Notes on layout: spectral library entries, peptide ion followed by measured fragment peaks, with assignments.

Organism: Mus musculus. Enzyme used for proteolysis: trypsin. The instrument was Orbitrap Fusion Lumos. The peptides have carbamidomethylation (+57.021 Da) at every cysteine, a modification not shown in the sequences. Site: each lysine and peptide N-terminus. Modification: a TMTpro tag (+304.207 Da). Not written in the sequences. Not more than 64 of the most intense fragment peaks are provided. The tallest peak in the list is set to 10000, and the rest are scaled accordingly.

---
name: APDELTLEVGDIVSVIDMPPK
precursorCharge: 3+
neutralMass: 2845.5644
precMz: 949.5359
peak_list:
- {mz: 104.054, intensity: 372, annotation: "immonium M"}
- {mz: 120.082, intensity: 718}
- {mz: 147.103, intensity: 1034}
- {mz: 159.113, intensity: 360, annotation: "internal VS-CO"}
- {mz: 183.113, intensity: 470}
- {mz: 187.110, intensity: 466, annotation: "internal VS"}
- {mz: 187.146, intensity: 365, annotation: "internal LT-CO"}
- {mz: 201.125, intensity: 373}
- {mz: 213.088, intensity: 388, annotation: "internal PD"}
- {mz: 215.140, intensity: 838, annotation: "internal LT"}
- {mz: 230.172, intensity: 873}
- {mz: 243.137, intensity: 1469, annotation: "internal EL"}
- {mz: 272.125, intensity: 380, annotation: "internal VGD"}
- {mz: 274.692, intensity: 796, annotation: "y(2)++"}
- {mz: 282.184, intensity: 341}
- {mz: 305.216, intensity: 855, annotation: "intact tag"}
- {mz: 323.219, intensity: 1079, annotation: "y(3)++"}
- {mz: 344.186, intensity: 748, annotation: "internal ELT"}
- {mz: 355.163, intensity: 347}
- {mz: 357.216, intensity: 505}
- {mz: 359.195, intensity: 465}
- {mz: 376.254, intensity: 2487, annotation: "b(1)"}
- {mz: 383.157, intensity: 385}
- {mz: 388.291, intensity: 462}
- {mz: 401.171, intensity: 494, annotation: "internal EVGD"}
- {mz: 415.735, intensity: 1062}
- {mz: 451.322, intensity: 3970, annotation: "y(1)"}
- {mz: 457.254, intensity: 6289}
- {mz: 466.259, intensity: 3523}
- {mz: 491.298, intensity: 512}
- {mz: 513.795, intensity: 4963}
- {mz: 522.802, intensity: 953}
- {mz: 548.375, intensity: 3960, annotation: "y(2)"}
- {mz: 578.822, intensity: 619}
- {mz: 587.323, intensity: 1945, annotation: "y(8)-NH3++"}
- {mz: 588.339, intensity: 1514, annotation: "b(3)"}
- {mz: 604.375, intensity: 624}
- {mz: 636.443, intensity: 431}
- {mz: 644.428, intensity: 462}
- {mz: 645.294, intensity: 567}
- {mz: 645.429, intensity: 10000, annotation: "y(3)"}
- {mz: 652.405, intensity: 355}
- {mz: 713.873, intensity: 525}
- {mz: 717.370, intensity: 3191, annotation: "b(4)"}
- {mz: 718.383, intensity: 793}
- {mz: 723.440, intensity: 1381}
- {mz: 776.463, intensity: 1326, annotation: "y(4)"}
- {mz: 777.476, intensity: 364}
- {mz: 830.459, intensity: 3259, annotation: "b(5)"}
- {mz: 854.484, intensity: 1381}
- {mz: 887.501, intensity: 556}
- {mz: 891.498, intensity: 567, annotation: "y(5)"}
- {mz: 913.498, intensity: 2996, annotation: "b(6)-H2O"}
- {mz: 931.504, intensity: 3213, annotation: "b(6)"}
- {mz: 965.510, intensity: 582}
- {mz: 966.538, intensity: 472}
- {mz: 1004.591, intensity: 805, annotation: "y(6)"}
- {mz: 1026.590, intensity: 665, annotation: "b(7)-H2O"}
- {mz: 1044.602, intensity: 1111, annotation: "b(7)"}
- {mz: 1173.638, intensity: 2145, annotation: "b(8)"}
- {mz: 1177.617, intensity: 642}
- {mz: 1273.734, intensity: 372}
- {mz: 1444.759, intensity: 930, annotation: "b(11)"}
- {mz: 1742.963, intensity: 705}
ID confidence: very strong

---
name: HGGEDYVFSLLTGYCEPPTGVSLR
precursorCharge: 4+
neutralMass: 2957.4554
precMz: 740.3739
peak_list:
- {mz: 102.056, intensity: 1281, annotation: "immonium E"}
- {mz: 110.072, intensity: 4128, annotation: "immonium H"}
- {mz: 116.792, intensity: 472}
- {mz: 120.081, intensity: 3333, annotation: "immonium F"}
- {mz: 136.076, intensity: 5884, annotation: "immonium Y"}
- {mz: 158.093, intensity: 613, annotation: "y(1)-NH3"}
- {mz: 171.113, intensity: 495, annotation: "internal PT-CO"}
- {mz: 175.120, intensity: 1733, annotation: "y(1)"}
- {mz: 181.098, intensity: 567, annotation: "internal PT-H2O"}
- {mz: 195.089, intensity: 1136}
- {mz: 195.117, intensity: 471}
- {mz: 199.109, intensity: 803, annotation: "internal PT"}
- {mz: 201.125, intensity: 622, annotation: "internal SL"}
- {mz: 230.171, intensity: 1080}
- {mz: 290.081, intensity: 809, annotation: "internal CE"}
- {mz: 305.216, intensity: 668, annotation: "intact tag"}
- {mz: 322.190, intensity: 1420}
- {mz: 323.227, intensity: 1378}
- {mz: 332.199, intensity: 556}
- {mz: 365.218, intensity: 1831, annotation: "y(7)++"}
- {mz: 375.239, intensity: 819, annotation: "y(3)"}
- {mz: 413.745, intensity: 4629, annotation: "y(8)++"}
- {mz: 418.297, intensity: 550}
- {mz: 426.869, intensity: 539}
- {mz: 441.288, intensity: 497}
- {mz: 451.324, intensity: 1514}
- {mz: 482.232, intensity: 1971, annotation: "b(6)++"}
- {mz: 496.179, intensity: 652}
- {mz: 501.775, intensity: 765}
- {mz: 517.766, intensity: 1404}
- {mz: 531.328, intensity: 1605, annotation: "y(5)"}
- {mz: 531.767, intensity: 3469, annotation: "b(7)++"}
- {mz: 546.367, intensity: 563}
- {mz: 591.299, intensity: 626}
- {mz: 591.806, intensity: 700}
- {mz: 605.300, intensity: 1558, annotation: "b(8)++"}
- {mz: 614.375, intensity: 638}
- {mz: 632.374, intensity: 2307, annotation: "y(6)"}
- {mz: 639.814, intensity: 2812, annotation: "y(11)++"}
- {mz: 648.812, intensity: 2225, annotation: "b(9)++"}
- {mz: 682.366, intensity: 869}
- {mz: 691.363, intensity: 880}
- {mz: 691.867, intensity: 1410}
- {mz: 696.353, intensity: 1775, annotation: "b(10)-H2O++"}
- {mz: 705.353, intensity: 2202, annotation: "b(10)++"}
- {mz: 706.371, intensity: 506}
- {mz: 712.395, intensity: 523, annotation: "y(7)-NH3"}
- {mz: 729.428, intensity: 5923, annotation: "y(7)"}
- {mz: 730.445, intensity: 898}
- {mz: 747.908, intensity: 600}
- {mz: 748.414, intensity: 759}
- {mz: 761.901, intensity: 1412, annotation: "b(11)++"}
- {mz: 803.437, intensity: 772}
- {mz: 808.482, intensity: 938, annotation: "y(8)-H2O"}
- {mz: 809.463, intensity: 661, annotation: "y(8)-NH3"}
- {mz: 826.486, intensity: 10000, annotation: "y(8)"}
- {mz: 831.915, intensity: 667}
- {mz: 840.936, intensity: 911, annotation: "b(13)++"}
- {mz: 841.427, intensity: 827}
- {mz: 937.516, intensity: 730, annotation: "y(9)-H2O"}
- {mz: 955.529, intensity: 931, annotation: "y(9)"}
- {mz: 1062.518, intensity: 694, annotation: "b(7)"}
- {mz: 1115.570, intensity: 973, annotation: "y(10)"}
- {mz: 1324.652, intensity: 1318}
ID confidence: very strong